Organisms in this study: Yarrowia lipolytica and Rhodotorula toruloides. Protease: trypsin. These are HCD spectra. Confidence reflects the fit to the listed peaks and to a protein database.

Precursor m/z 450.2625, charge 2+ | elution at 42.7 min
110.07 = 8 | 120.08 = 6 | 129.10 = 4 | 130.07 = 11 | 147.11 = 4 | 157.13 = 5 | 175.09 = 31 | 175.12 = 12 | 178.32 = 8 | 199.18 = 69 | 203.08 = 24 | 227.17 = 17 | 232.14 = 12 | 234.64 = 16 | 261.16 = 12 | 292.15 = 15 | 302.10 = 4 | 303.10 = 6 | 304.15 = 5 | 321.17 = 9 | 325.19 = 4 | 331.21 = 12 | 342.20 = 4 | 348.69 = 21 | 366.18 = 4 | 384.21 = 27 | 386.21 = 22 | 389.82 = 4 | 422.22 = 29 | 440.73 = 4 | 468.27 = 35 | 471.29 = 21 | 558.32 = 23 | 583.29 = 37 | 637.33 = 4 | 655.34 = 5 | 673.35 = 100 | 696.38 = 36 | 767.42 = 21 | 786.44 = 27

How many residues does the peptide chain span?
8 amino acid residues.

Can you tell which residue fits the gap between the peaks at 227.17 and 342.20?
The residue matching the gap of 115.03 is aspartate (D), residue mass 115.03.

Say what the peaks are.
147.11: y1 | 261.16: y2 | 471.29: y4 | 558.32: y5 | 673.35: y6 | 786.44: y7 | 227.17: b2 | 342.20: b3 | 129.10: y1-H2O | 655.34: y6-H2O | 199.18: a2 | 325.19: internal-PLN

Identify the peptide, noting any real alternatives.
LLDSPLNK (confident, 99%)